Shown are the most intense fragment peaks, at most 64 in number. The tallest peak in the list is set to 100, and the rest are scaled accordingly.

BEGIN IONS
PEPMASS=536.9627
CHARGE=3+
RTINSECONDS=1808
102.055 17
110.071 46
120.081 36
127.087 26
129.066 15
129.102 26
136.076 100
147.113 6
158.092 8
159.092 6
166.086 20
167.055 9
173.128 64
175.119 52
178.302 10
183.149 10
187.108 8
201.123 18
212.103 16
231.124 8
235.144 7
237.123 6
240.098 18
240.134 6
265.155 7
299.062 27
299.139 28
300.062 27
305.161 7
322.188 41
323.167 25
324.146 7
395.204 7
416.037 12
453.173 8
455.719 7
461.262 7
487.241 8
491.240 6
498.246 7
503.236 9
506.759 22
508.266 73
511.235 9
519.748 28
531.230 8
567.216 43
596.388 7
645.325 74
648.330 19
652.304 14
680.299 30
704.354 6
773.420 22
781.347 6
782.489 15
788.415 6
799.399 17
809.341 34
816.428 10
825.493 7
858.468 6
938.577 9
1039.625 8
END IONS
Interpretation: none found
Measured neutral mass: 1607.866 Da

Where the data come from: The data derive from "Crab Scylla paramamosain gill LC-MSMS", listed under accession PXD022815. Source species: Scylla paramamosain. Gill proteins extracted with 8 M urea and sonication, cleaned up, separated by SDS-PAGE in five fractions, in-gel trypsin digestion, fractions pooled; C18 nanoLC with 194 min gradient on Orbitrap Fusion Lumos, DDA HCD; MaxQuant LFQ. The digestion used trypsin. Spectra were acquired by HCD fragmentation; the instrument was Orbitrap Fusion Lumos.